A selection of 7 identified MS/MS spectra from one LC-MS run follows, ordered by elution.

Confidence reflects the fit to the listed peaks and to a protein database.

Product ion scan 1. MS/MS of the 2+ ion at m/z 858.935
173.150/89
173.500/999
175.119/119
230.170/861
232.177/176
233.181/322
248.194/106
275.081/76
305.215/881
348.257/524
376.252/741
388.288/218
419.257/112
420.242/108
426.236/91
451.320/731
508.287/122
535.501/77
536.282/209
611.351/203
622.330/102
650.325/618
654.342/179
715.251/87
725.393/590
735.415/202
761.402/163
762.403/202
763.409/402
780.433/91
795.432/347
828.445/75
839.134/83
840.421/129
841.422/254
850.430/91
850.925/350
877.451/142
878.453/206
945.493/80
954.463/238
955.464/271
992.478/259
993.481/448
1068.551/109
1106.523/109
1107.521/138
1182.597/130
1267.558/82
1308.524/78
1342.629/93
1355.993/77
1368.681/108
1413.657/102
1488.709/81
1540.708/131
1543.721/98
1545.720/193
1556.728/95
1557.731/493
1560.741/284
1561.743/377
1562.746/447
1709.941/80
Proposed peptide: (tmtpro)-AC(cam)NLNDNC(cam)K(tmtpro)
Confidence: near certain
Theoretical neutral mass: 1715.8580 Da | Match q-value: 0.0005
Marked peaks: 305.215 (whole tag); 348.257 (a1); 376.252 (b1); 451.320 (y1); 508.287 (a2); 536.282 (b2); 611.351 (y2); 622.330 (a3); 650.325 (b3); 725.393 (y3); 735.415 (a4); 763.409 (b4); 840.421 (y4); 850.430 (precursor-NH3++); 877.451 (b5); 954.463 (y5); 955.464 (y5 isotope); 992.478 (b6); 1106.523 (b7); 1107.521 (b7 isotope)

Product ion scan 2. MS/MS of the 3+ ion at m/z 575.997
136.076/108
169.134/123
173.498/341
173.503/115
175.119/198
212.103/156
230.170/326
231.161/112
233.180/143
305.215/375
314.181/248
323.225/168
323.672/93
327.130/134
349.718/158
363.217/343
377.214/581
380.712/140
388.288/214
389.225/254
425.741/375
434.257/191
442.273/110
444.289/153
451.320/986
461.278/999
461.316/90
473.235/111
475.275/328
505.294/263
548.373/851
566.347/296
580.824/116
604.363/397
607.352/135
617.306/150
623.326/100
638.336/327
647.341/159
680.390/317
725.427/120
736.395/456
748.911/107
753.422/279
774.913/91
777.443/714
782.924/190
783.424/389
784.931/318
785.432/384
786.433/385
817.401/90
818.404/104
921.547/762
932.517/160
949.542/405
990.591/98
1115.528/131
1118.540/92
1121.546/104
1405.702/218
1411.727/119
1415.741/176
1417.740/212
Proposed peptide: (tmtpro)-RYEPVPNDK(tmtpro)
Confidence: near certain
Theoretical neutral mass: 1724.9707 Da | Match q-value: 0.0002
Marked peaks: 136.076 (imm Y); 231.161 (b1++); 305.215 (whole tag); 327.130 (int. PND); 377.214 (b3++); 380.712 (y4-NH3++); 389.225 (y4++); 425.741 (b4++); 451.320 (y1); 461.316 (b1); 475.275 (b5++); 566.347 (y2); 580.824 (b7++); 607.352 (b2-NH3); 638.336 (b8++); 680.390 (y3); 725.427 (a3); 736.395 (b3-NH3); 753.422 (b3); 777.443 (y4); 921.547 (a5); 932.517 (b5-NH3); 949.542 (b5)

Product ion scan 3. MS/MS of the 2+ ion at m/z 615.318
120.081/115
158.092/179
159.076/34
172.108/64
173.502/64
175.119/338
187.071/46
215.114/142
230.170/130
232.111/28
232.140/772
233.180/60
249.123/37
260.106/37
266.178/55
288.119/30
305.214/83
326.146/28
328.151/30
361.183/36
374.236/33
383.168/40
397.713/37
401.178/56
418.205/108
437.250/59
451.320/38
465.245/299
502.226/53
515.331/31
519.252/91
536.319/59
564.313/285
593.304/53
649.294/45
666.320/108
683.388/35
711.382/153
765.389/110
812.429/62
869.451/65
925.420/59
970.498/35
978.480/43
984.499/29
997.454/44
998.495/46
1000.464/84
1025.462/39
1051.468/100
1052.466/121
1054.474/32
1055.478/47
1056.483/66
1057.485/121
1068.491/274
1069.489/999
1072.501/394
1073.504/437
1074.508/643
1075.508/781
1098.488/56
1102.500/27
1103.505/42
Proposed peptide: (tmtpro)-C(cam)VFTGEGR
Confidence: near certain
Theoretical neutral mass: 1228.6195 Da | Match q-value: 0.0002 | Source protein: Peptidylglycine alpha-amidating monooxygenase (Pam, P14925) | Taxon: Rattus norvegicus
Marked peaks: 120.081 (imm F); 158.092 (y1-NH3); 175.119 (y1); 215.114 (y2-NH3); 232.140 (y2); 288.119 (int. TGE); 305.214 (whole tag); 361.183 (y3); 401.178 (y4-NH3); 418.205 (y4); 437.250 (a1); 465.245 (b1); 502.226 (y5-NH3); 519.252 (y5); 536.319 (a2); 564.313 (b2); 649.294 (y6-NH3); 666.320 (y6); 683.388 (a3); 711.382 (b3); 765.389 (y7); 812.429 (b4); 869.451 (b5); 970.498 (a6); 998.495 (b6)

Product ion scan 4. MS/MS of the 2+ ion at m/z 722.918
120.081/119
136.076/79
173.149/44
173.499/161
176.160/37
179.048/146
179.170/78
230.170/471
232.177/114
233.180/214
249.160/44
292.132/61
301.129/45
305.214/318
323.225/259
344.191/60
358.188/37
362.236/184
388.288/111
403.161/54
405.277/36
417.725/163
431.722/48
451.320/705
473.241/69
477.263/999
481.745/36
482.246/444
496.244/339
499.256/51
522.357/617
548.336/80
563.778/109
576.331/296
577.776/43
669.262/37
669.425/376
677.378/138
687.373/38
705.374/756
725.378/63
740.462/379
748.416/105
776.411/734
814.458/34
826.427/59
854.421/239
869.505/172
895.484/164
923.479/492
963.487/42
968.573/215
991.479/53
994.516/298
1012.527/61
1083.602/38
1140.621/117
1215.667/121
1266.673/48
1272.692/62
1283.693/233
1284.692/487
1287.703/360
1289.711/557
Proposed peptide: (tmtpro)-GDVEAFAK(tmtpro)
Confidence: near certain
Theoretical neutral mass: 1443.8219 Da | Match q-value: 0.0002 | Source protein: Proteasomal ubiquitin receptor ADRM1 (Adrm1, Q9JMB5) | Taxon: Rattus norvegicus
Marked peaks: 120.081 (imm F); 305.214 (whole tag); 362.236 (b1); 451.320 (y1); 477.263 (b2); 522.357 (y2); 548.336 (a3); 576.331 (b3); 669.425 (y3); 677.378 (a4); 705.374 (b4); 740.462 (y4); 748.416 (a5); 776.411 (b5); 869.505 (y5); 895.484 (a6); 923.479 (b6); 968.573 (y6); 994.516 (b7); 1083.602 (y7)

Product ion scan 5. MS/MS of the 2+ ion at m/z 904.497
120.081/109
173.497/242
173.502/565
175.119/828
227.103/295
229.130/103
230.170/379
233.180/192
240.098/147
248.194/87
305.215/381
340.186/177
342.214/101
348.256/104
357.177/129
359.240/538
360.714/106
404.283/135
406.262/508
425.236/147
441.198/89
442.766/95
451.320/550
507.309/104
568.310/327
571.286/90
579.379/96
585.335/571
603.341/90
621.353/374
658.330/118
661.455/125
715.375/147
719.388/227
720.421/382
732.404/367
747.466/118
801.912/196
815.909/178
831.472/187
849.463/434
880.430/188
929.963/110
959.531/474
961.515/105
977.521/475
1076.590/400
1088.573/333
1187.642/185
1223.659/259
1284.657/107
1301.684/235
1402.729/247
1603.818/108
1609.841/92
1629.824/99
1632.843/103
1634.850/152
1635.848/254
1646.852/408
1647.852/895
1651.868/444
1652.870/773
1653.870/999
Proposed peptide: (tmtpro)-TTNVEQVFPELAR
Confidence: near certain
Theoretical neutral mass: 1806.9801 Da | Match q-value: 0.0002 | Source protein: Glycerophosphodiester phosphodiesterase domain containing 5 (Gdpd5, A0A8I6GK08) | Taxon: Rattus norvegicus
Marked peaks: 120.081 (imm F); 175.119 (y1); 227.103 (int. PE); 229.130 (y2-NH3); 305.215 (whole tag); 340.186 (int. PEL); 342.214 (y3-NH3); 357.177 (int. VEQ); 359.240 (y3); 406.262 (b1); 507.309 (b2); 568.310 (y5-NH3); 585.335 (y5); 603.341 (b3-H2O); 621.353 (b3); 715.375 (y6-NH3); 720.421 (b4); 732.404 (y6); 831.472 (y7); 849.463 (b5); 959.531 (y8); 977.521 (b6); 1076.590 (b7); 1088.573 (y9); 1187.642 (y10); 1223.659 (b8); 1284.657 (y11-NH3); 1301.684 (y11); 1402.729 (y12)

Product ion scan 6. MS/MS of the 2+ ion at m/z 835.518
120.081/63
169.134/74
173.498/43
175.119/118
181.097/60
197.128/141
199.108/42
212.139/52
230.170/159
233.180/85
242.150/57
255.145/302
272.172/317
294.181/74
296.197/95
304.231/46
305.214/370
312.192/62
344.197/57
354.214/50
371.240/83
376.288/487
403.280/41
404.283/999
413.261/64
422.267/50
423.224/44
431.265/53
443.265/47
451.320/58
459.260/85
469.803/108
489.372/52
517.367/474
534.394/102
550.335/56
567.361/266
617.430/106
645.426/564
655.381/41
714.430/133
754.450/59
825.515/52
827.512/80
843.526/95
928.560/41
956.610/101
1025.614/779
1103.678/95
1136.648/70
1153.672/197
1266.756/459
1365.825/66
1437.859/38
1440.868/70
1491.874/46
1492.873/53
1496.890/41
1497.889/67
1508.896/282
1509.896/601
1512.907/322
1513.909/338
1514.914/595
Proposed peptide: (tmtpro)-VLQPTIFPVVPR
Confidence: near certain
Theoretical neutral mass: 1669.0252 Da | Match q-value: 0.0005 | Source protein: Long-chain-fatty-acid--CoA ligase 1 (Acsl1, P18163) | Taxon: Rattus norvegicus
Marked peaks: 120.081 (imm F); 169.134 (int. PV-CO); 175.119 (y1); 181.097 (int. PT-H2O); 197.128 (int. PV); 199.108 (int. PT); 242.150 (int. LQ); 255.145 (y2-NH3); 272.172 (y2); 294.181 (int. PTI-H2O); 296.197 (int. PVV); 305.214 (whole tag); 312.192 (int. PTI); 344.197 (int. FPV); 354.214 (y3-NH3); 371.240 (y3); 376.288 (a1); 404.283 (b1); 443.265 (int. FPVV); 459.260 (int. PTIF); 489.372 (a2); 517.367 (b2); 550.335 (y5-NH3); 567.361 (y5); 617.430 (a3); 645.426 (b3); 655.381 (int. PTIFPV); 714.430 (y6); 825.515 (b5-H2O); 827.512 (y7); 843.526 (b5); 928.560 (y8); 956.610 (b6); 1025.614 (y9); 1103.678 (b7); 1136.648 (y10-NH3); 1153.672 (y10); 1266.756 (y11)

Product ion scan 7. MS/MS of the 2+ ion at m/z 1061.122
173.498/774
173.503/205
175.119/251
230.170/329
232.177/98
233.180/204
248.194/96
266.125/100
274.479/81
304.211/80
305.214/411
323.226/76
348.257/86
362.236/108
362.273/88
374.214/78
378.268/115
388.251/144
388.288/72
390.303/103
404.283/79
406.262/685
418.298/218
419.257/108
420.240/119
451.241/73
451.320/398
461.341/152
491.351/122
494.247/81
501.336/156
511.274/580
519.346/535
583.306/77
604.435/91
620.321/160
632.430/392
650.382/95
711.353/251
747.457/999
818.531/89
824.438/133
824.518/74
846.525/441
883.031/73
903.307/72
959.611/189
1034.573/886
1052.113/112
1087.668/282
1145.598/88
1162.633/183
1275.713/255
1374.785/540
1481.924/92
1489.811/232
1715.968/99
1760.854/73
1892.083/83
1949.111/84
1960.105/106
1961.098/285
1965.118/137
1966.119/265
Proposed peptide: (tmtpro)-TLIDVLQPLIAEHQAR
Confidence: near certain
Theoretical neutral mass: 2120.2278 Da | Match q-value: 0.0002 | Source protein: Tryptophan--tRNA ligase, cytoplasmic (Wars1, Q6P7B0) | Taxon: Rattus norvegicus
Marked peaks: 175.119 (y1); 266.125 (int. HQ); 305.214 (whole tag); 374.214 (y3); 378.268 (a1); 406.262 (b1); 491.351 (a2); 494.247 (y4-NH3); 501.336 (b2-H2O); 511.274 (y4); 519.346 (b2); 604.435 (a3); 632.430 (b3); 711.353 (y6); 747.457 (b4); 818.531 (a5); 824.438 (y7); 846.525 (b5); 959.611 (b6); 1034.573 (y9); 1052.113 (precursor-H2O++); 1087.668 (b7); 1145.598 (y10-NH3); 1162.633 (y10); 1275.713 (y11); 1374.785 (y12); 1481.924 (b11); 1489.811 (y13); 1715.968 (y15)

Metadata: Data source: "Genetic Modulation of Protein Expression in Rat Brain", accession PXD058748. Biological source: Rattus norvegicus. Experimental condition: material: whole brain. Protease used: trypsin. Note that the data were acquired on Orbitrap Fusion with HCD fragmentation.